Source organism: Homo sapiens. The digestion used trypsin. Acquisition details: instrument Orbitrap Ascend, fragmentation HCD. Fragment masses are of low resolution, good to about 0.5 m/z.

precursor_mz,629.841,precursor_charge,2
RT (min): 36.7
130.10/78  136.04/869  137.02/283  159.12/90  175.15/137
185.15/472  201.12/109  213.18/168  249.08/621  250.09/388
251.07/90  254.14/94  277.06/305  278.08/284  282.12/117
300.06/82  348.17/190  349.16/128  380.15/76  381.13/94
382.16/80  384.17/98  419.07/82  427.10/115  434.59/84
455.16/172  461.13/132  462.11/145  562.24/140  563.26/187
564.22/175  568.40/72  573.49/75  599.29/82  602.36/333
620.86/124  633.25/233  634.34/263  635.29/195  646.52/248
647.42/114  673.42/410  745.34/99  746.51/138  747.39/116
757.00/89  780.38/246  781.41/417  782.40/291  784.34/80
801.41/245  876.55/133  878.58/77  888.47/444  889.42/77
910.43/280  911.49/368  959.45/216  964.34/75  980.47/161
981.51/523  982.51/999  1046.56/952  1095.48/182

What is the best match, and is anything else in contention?
VLSASQAFAAQR(+10)
Certainty: near certain

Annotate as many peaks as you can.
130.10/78[none]  136.04/869[none]  137.02/283[none]  159.12/90[none]  175.15/137[none]
185.15/472[y1 or a2]  201.12/109[none]  213.18/168[b2]  249.08/621[none]  250.09/388[none]
251.07/90[none]  254.14/94[none]  277.06/305[none]  278.08/284[none]  282.12/117[b3-H2O]
300.06/82[b3]  348.17/190[none]  349.16/128[none]  380.15/76[none]  381.13/94[none]
382.16/80[none]  384.17/98[y3]  419.07/82[none]  427.10/115[none]  434.59/84[none]
455.16/172[y4]  461.13/132[none]  462.11/145[none]  562.24/140[none]  563.26/187[none]
564.22/175[none]  568.40/72[b6-H2O]  573.49/75[none]  599.29/82[none]  602.36/333[y5]
620.86/124[prec-H2O(2+)]  633.25/233[none]  634.34/263[none]  635.29/195[none]  646.52/248[none]
647.42/114[none]  673.42/410[y6]  745.34/99[none]  746.51/138[none]  747.39/116[none]
757.00/89[none]  780.38/246[none]  781.41/417[none]  782.40/291[none]  784.34/80[y7-NH3]
801.41/245[y7]  876.55/133[none]  878.58/77[none]  888.47/444[y8]  889.42/77[y8+i]
910.43/280[none]  911.49/368[none]  959.45/216[y9]  964.34/75[none]  980.47/161[none]
981.51/523[none]  982.51/999[none]  1046.56/952[y10]  1095.48/182[none]

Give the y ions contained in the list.
y3, y4, y5, y6, y7, y8, y9 and y10.